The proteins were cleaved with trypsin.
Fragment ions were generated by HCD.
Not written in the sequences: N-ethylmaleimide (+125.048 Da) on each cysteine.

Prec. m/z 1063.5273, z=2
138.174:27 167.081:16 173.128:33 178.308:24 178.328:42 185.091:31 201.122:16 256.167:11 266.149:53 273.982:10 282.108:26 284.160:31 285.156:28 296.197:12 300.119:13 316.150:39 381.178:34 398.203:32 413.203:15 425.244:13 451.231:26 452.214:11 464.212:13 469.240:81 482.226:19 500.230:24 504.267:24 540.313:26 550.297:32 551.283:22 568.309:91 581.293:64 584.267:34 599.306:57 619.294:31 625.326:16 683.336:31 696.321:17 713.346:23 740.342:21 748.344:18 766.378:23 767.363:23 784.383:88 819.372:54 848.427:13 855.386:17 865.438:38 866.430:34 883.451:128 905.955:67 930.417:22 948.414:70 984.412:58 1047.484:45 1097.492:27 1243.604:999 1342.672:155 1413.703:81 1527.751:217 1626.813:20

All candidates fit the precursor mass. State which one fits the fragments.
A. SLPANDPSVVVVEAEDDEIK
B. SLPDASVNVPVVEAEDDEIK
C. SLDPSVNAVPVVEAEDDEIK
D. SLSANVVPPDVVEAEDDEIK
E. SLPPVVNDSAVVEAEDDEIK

C
Series b and y, matched ions: 7 for A, 12 for B, 19 for C, 7 for D and 9 for E.

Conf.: 99%
Annotated peaks: 167.081 is int PS-H2O, 173.128 is a2, 185.091 is int PS, 201.122 is b2, 266.149 is int PSV-H2O, 282.108 is int DPS-H2O, 284.160 is int PSV, 285.156 is int VNA, 296.197 is int VPV, 300.119 is int DPS, 316.150 is b3, 398.203 is int PSVN, 413.203 is b4, 469.240 is int PSVNA, 482.226 is b5-H2O, 500.230 is b5, 504.267 is y4, 568.309 is int PSVNAV, 581.293 is b6-H2O, 599.306 is b6, 619.294 is y5, 696.321 is b7-NH3, 713.346 is b7, 766.378 is b8-H2O, 767.363 is b8-NH3, 784.383 is b8, 819.372 is y7, 848.427 is y16-H2O^2, 865.438 is b9-H2O, 866.430 is b9-NH3, 883.451 is b9, 905.955 is y17^2, 948.414 is y8, 1047.484 is y9, 1243.604 is y11, 1342.672 is y12, 1413.703 is y13, 1527.751 is y14, 1626.813 is y15